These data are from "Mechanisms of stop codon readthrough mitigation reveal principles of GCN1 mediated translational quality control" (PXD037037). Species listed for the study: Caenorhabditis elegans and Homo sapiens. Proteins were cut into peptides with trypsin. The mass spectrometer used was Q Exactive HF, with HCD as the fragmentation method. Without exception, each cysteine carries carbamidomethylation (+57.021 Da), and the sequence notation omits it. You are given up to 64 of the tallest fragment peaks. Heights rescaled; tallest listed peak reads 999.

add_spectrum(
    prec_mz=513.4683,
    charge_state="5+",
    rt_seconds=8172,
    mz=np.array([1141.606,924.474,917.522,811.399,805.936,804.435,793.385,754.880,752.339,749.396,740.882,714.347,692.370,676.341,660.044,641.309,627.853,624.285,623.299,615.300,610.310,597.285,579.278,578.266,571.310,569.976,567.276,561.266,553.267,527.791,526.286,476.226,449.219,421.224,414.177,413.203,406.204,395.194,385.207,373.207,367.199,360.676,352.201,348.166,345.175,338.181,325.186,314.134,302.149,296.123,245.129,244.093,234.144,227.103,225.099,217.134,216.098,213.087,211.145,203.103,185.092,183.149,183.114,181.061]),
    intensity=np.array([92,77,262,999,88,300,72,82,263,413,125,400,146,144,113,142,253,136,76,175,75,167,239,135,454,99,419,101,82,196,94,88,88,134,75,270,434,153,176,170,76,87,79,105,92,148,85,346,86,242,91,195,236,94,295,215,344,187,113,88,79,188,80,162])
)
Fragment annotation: 373.207 is y3, 804.435 is y6, 917.522 is y7, 527.791 is y8 2+, 352.201 is y8 3+, 1141.606 is y9, 571.310 is y9 2+, 627.853 is y10 2+, 692.370 is y11 2+, 749.396 is y12 2+, 805.936 is y13 2+, 569.976 is y14 3+, 216.098 is b2, 740.882 is y12-NH3 2+, 325.186 is PLN internal, 338.181 is ISH internal, 414.177 is HFE internal
Possible sequences:
1) SQQVHFEPLNEISHIFRQPEK (99%)
Modified residues: none
Calculated mass: 2562.2979 Da
Precursor neutral mass: 2562.305 Da
Order taken from the database: S1-Q2, Q3-E7, F16-Q18, P19-K21
Another precursor seems to contribute: TTPDTVIPFGFESK, 3+, precursor 513.60. Ions: 203.103 is b2, 234.144 is y2, 567.276 is y5, 615.300 is b6, 714.347 is y6, 811.399 is y7